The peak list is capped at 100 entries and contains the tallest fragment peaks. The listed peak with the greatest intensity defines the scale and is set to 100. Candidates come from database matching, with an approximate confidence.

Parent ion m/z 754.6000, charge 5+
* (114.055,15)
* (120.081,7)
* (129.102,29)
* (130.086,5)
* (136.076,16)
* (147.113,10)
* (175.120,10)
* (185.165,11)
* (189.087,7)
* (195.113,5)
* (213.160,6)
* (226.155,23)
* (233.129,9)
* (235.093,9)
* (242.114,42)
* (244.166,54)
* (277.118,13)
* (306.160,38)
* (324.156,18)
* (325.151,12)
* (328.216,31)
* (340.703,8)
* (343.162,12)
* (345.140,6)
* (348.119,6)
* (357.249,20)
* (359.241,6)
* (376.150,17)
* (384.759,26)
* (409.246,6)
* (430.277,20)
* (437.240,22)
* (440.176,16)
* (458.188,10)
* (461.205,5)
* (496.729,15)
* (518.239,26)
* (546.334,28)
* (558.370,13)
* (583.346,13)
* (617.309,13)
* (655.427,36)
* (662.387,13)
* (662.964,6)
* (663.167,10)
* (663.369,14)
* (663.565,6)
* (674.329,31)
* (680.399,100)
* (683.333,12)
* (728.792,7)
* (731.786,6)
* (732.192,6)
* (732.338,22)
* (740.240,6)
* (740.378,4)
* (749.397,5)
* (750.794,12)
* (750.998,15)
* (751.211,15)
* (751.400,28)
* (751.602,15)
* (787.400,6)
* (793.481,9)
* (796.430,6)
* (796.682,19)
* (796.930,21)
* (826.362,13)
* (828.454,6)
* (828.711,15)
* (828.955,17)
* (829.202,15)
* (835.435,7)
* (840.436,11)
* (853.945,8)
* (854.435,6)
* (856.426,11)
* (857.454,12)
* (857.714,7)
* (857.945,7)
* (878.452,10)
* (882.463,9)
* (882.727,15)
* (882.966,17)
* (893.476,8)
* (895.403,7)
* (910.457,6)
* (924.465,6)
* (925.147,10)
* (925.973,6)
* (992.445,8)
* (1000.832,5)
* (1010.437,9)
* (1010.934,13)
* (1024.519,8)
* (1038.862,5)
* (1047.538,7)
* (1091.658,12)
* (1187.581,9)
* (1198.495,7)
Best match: [Acetyl]-SVLTDPAKLKKLQQSGEAFVQDDSC[Carbamidomethyl]VNIVAQLPK, low, 60%
Observed mass: 3767.964 Da
Labelled peaks: imm. F (120.08), y1-H2O+ (129.10), y1-NH3+ (130.09), y1+ (147.11), y2-H2O+ (226.16), y2+ (244.17), y6++ (328.22), y3+ (357.25), y7++ (384.76), y6+ (655.43), y33^5 (728.79), precursor-H2O^5 (751.00), precursor-NH3^5 (751.21), b28+++ (1038.86)

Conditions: The sample derives from Homo sapiens. The protease used was trypsin. Method used for fragmentation: HCD.